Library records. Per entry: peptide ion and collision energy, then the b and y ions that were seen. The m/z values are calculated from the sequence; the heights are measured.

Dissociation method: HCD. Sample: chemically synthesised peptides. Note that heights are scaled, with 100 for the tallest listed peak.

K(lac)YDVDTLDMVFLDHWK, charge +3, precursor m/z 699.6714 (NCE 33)
147.113	14	y1
333.192	19	y2
364.187	18	b2
423.219	13	y6^2+
454.224	8	b7^2+
470.251	45	y3
472.753	4	y7^2+
479.214	47	b3
578.282	16	b4
585.278	28	y4
595.787	5	y9^2+
652.329	4	y10^2+
693.309	26	b5
698.362	35	y5
760.366	4	y12^2+
794.357	33	b6
845.430	100	y6
867.414	5	y14^2+
907.441	5	b7
944.499	46	y7
1022.468	46	b8
1075.539	27	y8
1153.508	8	b9
1190.566	45	y9
1303.650	7	y10
1404.698	8	y11
1519.725	5	y12

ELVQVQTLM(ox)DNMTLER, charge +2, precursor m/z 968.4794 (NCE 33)
175.119	100	y1
243.134	69	b2
304.162	23	y2
342.202	17	b3
470.261	15	b4
513.223	18	y8^2+
518.293	15	y4
763.377	29	y6
878.404	41	y7
1025.439	20	y8
1138.523	29	y9
1239.571	17	y10
1367.629	43	y11
1466.698	18	y12

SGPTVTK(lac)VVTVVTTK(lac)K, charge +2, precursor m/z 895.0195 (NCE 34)
145.061	3	b2
147.113	24	y1
242.114	8	b3
343.161	20	b4
347.229	32	y2
442.230	6	b5
448.277	27	y3
543.277	7	b6
549.324	52	y4
648.393	47	y5
743.393	10	b7
747.461	21	y6
822.993	5	y14^2+
842.462	8	b8
848.509	42	y7
947.577	78	y8
1046.646	71	y9
1246.762	43	y10
1347.809	100	y11
1446.878	13	y12

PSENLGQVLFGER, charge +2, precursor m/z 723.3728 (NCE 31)
175.119	36	y1
185.092	30	b2
304.162	4	y2
314.135	15	b3
360.706	1	y6^2+
361.183	24	y3
428.178	32	b4
453.246	1	y8^2+
508.251	31	y4
541.262	14	b5
598.283	8	b6
621.336	31	y5
631.330	1	y11^2+
674.846	2	y12^2+
720.404	16	y6
726.342	2	b7
825.410	3	b8
848.462	16	y7
905.484	100	y8
938.494	2	b9
1018.568	26	y9
1085.563	2	b10
1261.654	21	y11
1348.686	22	y12

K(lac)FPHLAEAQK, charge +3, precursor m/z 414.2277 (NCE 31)
147.113	72	y1
273.648	1	y5^2+
275.171	14	y2
291.655	43	b4^2+
346.208	27	y3
348.192	51	b2
348.197	51	b5^2+
383.716	10	b6^2+
398.719	100	y7^2+
445.245	9	b3
447.246	87	y8^2+
448.237	47	b7^2+
475.251	37	y4
483.756	6	b8^2+
520.780	14	y9^2+
546.288	81	y5
547.785	4	b9^2+
582.303	49	b4
659.372	54	y6
766.425	3	b6
796.431	12	y7
895.467	18	b7
966.504	6	b8

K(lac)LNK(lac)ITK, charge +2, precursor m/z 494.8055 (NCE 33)
147.113	32	y1
248.160	40	y2
314.207	19	b2
338.205	1	y5^2+
361.245	19	y3
371.229	2	b5^2+
421.753	2	b6^2+
428.250	56	b3
561.361	14	y4
628.366	25	b4
675.404	100	y5
741.451	3	b5
788.488	59	y6
842.498	2	b6

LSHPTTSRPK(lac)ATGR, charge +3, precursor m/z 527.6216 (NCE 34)
175.119	1	y1
201.123	1	b2
333.188	1	y3
338.182	7	b3
351.201	1	y6^2+
404.225	1	y4
472.767	1	y8^2+
523.291	2	y9^2+
573.815	8	y10^2+
604.341	1	y5
622.341	100	y11^2+
690.871	4	y12^2+
701.394	3	y6
734.387	2	y13^2+

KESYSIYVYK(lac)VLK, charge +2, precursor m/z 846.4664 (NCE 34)
147.113	85	y1
258.145	61	b2
260.197	95	y2
345.177	34	b3
359.265	46	y3
436.213	4	b7^2+
508.240	14	b4
549.334	9	y8^2+
559.381	59	y4
567.279	11	b9^2+
595.272	13	b5
667.337	4	b10^2+
708.356	29	b6
722.445	73	y5
821.513	48	y6
871.420	28	b7
970.488	52	b8
984.576	100	y7
1097.661	31	y8
1133.551	46	b9
1184.693	72	y9
1333.667	25	b10
1347.756	24	y10
1434.788	56	y11
1545.820	5	b12
1563.830	24	y12